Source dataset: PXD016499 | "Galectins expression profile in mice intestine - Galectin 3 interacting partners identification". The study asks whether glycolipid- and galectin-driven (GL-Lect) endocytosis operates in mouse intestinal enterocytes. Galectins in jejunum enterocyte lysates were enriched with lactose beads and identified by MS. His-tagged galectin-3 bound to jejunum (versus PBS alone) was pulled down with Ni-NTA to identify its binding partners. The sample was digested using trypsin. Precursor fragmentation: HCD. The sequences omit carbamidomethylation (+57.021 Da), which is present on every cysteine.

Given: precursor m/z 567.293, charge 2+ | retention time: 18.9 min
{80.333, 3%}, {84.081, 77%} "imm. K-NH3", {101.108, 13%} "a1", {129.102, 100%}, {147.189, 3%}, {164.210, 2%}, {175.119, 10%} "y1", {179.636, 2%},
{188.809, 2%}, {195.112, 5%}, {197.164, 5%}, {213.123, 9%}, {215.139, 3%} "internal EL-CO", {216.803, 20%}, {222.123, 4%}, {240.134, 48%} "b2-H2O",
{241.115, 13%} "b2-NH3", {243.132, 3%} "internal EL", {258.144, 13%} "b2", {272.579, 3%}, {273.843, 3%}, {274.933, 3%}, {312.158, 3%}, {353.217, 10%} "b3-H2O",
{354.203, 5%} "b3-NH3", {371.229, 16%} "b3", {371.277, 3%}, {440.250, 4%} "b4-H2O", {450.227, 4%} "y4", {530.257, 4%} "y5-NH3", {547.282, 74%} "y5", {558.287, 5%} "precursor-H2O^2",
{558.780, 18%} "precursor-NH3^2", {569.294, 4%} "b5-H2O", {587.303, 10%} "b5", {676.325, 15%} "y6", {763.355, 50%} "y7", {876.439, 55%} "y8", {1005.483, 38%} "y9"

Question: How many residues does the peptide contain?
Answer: It has 10 residues.

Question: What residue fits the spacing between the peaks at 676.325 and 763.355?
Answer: For a gap of 87.030, the match is serine (S), with residue mass 87.032.

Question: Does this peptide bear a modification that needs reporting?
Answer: No, there is none to report.

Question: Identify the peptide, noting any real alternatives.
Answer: KELSEPSSTR
Posterior probability: 0.99

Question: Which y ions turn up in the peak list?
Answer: y1, y4, y5, y6, y7, y8 and y9.